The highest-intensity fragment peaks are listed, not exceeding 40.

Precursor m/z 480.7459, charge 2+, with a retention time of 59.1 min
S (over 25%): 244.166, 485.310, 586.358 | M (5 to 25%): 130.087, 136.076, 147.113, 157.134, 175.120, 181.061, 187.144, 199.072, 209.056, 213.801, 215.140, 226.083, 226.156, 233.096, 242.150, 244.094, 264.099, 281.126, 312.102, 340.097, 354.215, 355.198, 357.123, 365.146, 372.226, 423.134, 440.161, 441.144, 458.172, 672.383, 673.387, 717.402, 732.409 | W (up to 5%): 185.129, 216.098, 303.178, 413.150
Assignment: ENMTLQPK 0.99
Elemental formula: C40H69N11O14S
Measured neutral mass: 959.477 Da
Peak labels:
y1-NH3: 130.087
y1: 147.113
int(TL-CO): 187.144
int(TL): 215.140
a2: 216.098
b2-H2O: 226.083
y2-H2O: 226.156
int(MT): 233.096
int(LQ): 242.150
b2: 244.094
y2: 244.166
y3-H2O: 354.215
y3-NH3: 355.198
b3-H2O: 357.123
y3: 372.226
b4-H2O: 458.172
y4: 485.310
y5: 586.358
y6: 717.402

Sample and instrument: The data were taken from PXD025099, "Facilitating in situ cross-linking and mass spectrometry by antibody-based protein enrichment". The sample is from Homo sapiens. The study tests whether antibody-based enrichment after in situ cross-linking of living cells raises the number of cross-links identified on a target protein and its interactors. Here cell lysates were immunoprecipitated with an antibody against the CCT chaperonin, after no cross-linking, formaldehyde cross-linking or DSS cross-linking. The protease here was trypsin. Instrument used: Q Exactive HF. Fragmentation used: HCD.